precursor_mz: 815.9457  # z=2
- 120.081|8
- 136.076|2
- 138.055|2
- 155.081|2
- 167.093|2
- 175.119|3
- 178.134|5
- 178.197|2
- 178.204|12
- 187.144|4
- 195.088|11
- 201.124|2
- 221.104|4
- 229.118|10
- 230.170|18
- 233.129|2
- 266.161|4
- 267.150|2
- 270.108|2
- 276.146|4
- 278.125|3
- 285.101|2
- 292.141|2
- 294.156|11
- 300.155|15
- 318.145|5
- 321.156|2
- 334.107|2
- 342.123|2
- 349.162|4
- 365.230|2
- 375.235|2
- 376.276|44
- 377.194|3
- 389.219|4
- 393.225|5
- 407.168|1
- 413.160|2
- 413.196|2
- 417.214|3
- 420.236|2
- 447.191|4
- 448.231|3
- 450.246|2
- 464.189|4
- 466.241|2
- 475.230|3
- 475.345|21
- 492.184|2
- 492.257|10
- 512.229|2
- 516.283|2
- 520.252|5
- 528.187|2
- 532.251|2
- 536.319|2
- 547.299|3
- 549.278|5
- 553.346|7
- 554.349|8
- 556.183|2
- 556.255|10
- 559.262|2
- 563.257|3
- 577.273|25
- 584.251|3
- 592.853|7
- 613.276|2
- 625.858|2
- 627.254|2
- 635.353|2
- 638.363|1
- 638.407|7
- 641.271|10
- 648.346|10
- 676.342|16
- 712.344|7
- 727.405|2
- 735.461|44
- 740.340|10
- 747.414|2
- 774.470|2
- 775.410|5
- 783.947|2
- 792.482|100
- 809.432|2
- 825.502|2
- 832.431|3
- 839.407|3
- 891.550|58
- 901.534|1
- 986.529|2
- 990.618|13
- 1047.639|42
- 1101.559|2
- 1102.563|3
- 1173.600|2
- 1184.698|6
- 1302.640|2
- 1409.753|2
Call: IDAM[Oxidation]HGVVGPYVK[TMT6plex] - 0.99
PTMs: oxidation on M4 and a TMT 6/10/11-plex tag on K13; Formula: C71[13C]4H120N17[15N]O20S; Calculated mass: 1629.8752 Da; Mass error: +1.0 ppm; Matched intensity: 74%; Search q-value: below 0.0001; Source protein: Phosphoglucomutase-1 (Pgm1, Q9D0F9); Position in protein: 222-234; Taxon: Mus musculus
Fragment ions: immonium Y = 136.08; internal GP = 155.08; internal HG-CO = 167.09; internal HG = 195.09; a2 = 201.12; b2 = 229.12; cleaved tag = 230.17; internal M[Oxidation]H = 285.10; internal HGV = 294.16; b3 = 300.16; internal GPY = 318.15; internal DAM[Oxidation] = 334.11; internal M[Oxidation]HG = 342.12; y1 = 376.28; internal HGVV = 393.23; internal AM[Oxidation]HG = 413.16; internal VGPY = 417.21; b4 = 447.19; y2 = 475.35; b5-CH4SO = 520.25; a5 = 556.26; b6-CH4SO = 577.27; b5 = 584.25; y9^2 = 592.85; a6 = 613.28; y3 = 638.41; b6 = 641.27; b7-CH4SO = 676.34; a7 = 712.34; y4 = 735.46; b7 = 740.34; b8-CH4SO = 775.41; parent-CH4SO^2 = 783.95; y5 = 792.48; b9-CH4SO = 832.43; b8 = 839.41; y6 = 891.55; y7 = 990.62; y8 = 1047.64; y9 = 1184.70

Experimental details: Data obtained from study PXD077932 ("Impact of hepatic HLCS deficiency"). Source species: Mus musculus. Sample details: run type: fraction series; material: liver; genotype: Hlcs floxed; time: 24 h fasted; tmt mix: eGFP-injected control and iCre-injected Hlcs liver knockout; fraction: 16. Protease: trypsin. These are HCD spectra acquired on Orbitrap Fusion Lumos.